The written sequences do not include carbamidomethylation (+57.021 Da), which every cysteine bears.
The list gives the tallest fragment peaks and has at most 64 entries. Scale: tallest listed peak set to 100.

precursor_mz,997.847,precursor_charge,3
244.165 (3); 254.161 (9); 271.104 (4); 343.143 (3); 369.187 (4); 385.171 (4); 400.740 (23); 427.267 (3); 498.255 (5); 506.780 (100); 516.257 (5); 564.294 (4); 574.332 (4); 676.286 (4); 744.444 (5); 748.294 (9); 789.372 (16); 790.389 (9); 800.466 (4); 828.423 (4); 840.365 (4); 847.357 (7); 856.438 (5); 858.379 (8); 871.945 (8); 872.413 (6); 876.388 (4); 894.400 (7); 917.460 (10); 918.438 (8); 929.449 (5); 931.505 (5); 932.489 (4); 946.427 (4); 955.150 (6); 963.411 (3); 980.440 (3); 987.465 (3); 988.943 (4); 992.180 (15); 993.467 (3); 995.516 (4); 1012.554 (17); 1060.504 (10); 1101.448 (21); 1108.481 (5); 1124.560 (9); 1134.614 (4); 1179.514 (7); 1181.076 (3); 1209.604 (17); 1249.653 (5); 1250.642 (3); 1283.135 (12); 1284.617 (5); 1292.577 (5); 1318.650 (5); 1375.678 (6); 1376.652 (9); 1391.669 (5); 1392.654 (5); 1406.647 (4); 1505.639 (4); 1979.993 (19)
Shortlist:
- KLNAFGLKFDDLMIEEDPDVAEAVRR 0.90
Modifications: none | Elemental formula: C132H211N35O42S | Monoisotopic mass: 2990.5172 Da | Explained intensity: 55% | Bond coverage: 13 of 25 | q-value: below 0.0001 | Observed mass: 2990.519 Da | Residues whose order the peaks leave open: F9-D10, L12-E16, P18-D19, V20-R26
Matched peaks:
  800.466 y7
  400.740 y7 2+
  1012.554 y9
  506.780 y9 2+
  564.294 y10 2+
  871.945 y15 2+
  929.449 y16 2+
  1060.504 y18 2+
  1124.560 y19 2+
  1181.076 y20 2+
  1209.604 y21 2+
  1283.135 y22 2+
  1318.650 y23 2+
  1375.678 y24 2+
  955.150 y25 3+
  427.267 b4
  574.332 b5
  744.444 b7
  1134.614 b10
  1249.653 b11
  1979.993 b17
  995.516 y9-NH3
  992.180 p-NH3 3+

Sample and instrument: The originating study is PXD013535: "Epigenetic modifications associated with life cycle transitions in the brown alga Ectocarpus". The analysed material came from Ectocarpus siliculosus. Recorded for this sample: strain: Ec32; material: histones from isolated nuclei; extract: acid-extracted histones, SDS-PAGE gel band, protease digest. The peptides come from proteins digested with trypsin. The peptide ions were fragmented by HCD; the mass spectrometer was Q Exactive HF-X.